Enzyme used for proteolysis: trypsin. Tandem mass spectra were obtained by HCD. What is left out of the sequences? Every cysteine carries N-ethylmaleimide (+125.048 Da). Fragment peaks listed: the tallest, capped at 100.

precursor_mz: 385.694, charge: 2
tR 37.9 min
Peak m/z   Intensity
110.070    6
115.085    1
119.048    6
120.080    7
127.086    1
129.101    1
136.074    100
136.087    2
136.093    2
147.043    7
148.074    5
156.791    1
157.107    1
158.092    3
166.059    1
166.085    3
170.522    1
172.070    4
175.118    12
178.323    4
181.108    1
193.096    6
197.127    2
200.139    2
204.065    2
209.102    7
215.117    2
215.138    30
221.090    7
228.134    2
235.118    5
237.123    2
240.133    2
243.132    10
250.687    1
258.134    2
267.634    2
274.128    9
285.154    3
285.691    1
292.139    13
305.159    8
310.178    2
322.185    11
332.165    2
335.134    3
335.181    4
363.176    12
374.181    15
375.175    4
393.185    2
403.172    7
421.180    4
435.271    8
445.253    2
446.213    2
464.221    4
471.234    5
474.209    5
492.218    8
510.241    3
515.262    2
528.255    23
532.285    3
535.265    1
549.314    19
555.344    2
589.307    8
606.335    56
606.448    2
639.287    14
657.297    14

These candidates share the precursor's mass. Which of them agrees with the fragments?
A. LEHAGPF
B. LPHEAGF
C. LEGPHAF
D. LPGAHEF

The peptide is LEGPHAF (C).

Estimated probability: 0.99
Identified fragments: 110.070 is imm(H) | 120.080 is imm(F) | 148.074 is y1-H2O | 166.085 is y1 | 215.138 is a2 | 237.123 is y2 | 243.132 is b2 | 267.634 is b5(2+) | 292.139 is GPH internal | 363.176 is GPHA internal | 374.181 is y3 | 421.180 is EGPH internal | 471.234 is y4 | 528.255 is y5 | 639.287 is y6-H2O | 657.297 is y6